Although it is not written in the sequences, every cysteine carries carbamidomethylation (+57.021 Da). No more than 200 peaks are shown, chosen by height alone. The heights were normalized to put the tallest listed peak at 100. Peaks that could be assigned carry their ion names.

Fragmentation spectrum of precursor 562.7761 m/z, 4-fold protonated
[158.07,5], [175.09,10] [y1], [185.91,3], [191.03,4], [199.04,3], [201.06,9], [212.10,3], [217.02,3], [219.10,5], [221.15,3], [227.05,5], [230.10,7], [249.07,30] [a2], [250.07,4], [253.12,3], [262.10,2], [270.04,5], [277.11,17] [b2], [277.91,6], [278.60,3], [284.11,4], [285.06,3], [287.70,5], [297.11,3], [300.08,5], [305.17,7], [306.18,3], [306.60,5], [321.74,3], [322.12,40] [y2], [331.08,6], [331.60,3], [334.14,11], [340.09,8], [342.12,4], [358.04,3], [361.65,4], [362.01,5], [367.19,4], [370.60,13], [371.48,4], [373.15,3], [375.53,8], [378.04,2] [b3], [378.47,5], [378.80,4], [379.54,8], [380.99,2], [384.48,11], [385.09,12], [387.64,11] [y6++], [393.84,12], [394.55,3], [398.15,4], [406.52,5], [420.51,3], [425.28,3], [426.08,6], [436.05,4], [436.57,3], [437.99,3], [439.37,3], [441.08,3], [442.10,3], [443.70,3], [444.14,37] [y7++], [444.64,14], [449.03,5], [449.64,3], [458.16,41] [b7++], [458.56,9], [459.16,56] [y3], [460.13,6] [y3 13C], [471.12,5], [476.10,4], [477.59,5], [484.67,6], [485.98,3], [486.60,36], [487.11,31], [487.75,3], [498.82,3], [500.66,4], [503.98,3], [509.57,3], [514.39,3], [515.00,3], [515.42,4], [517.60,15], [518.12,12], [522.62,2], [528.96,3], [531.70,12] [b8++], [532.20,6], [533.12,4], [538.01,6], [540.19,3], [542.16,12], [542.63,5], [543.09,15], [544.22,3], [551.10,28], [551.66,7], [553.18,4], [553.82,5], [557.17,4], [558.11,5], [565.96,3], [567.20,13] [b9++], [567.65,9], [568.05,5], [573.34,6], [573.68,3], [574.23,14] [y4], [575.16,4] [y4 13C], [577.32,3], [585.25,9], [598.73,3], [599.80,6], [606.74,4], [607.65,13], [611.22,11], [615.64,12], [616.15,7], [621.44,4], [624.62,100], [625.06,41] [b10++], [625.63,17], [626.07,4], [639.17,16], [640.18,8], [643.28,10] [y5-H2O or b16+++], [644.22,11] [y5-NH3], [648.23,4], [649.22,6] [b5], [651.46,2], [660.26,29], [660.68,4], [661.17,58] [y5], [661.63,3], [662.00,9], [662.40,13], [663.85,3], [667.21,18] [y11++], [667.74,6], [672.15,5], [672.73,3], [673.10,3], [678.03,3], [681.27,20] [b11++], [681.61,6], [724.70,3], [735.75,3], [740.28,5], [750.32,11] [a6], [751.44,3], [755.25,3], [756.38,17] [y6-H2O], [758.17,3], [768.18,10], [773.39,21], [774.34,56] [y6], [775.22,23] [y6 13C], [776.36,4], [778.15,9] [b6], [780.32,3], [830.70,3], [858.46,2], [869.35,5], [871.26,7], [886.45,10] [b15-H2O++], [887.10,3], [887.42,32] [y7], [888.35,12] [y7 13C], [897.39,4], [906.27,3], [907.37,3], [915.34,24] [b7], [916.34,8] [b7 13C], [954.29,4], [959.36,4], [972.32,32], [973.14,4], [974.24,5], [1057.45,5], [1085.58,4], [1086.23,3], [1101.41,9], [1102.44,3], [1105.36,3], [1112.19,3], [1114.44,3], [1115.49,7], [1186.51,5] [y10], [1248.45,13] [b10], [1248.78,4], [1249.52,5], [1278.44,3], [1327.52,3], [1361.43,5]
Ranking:
1. FETDREHFADLLLSN[+0.9840]HFR [confident]
Chemical formula: C101H146N28O31 | Calculated monoisotopic mass: 2247.0709 Da | Error: +2.0 ppm | Explained intensity: 38% | Bond coverage: 15 of 17 | Measured neutral mass: 2247.075 Da | Order taken from the database: F1-E2, D4-R5

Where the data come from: Peptides were generated by digestion with trypsin. Peptide fragmentation: HCD. Fragment m/z values are accurate only to about 0.5.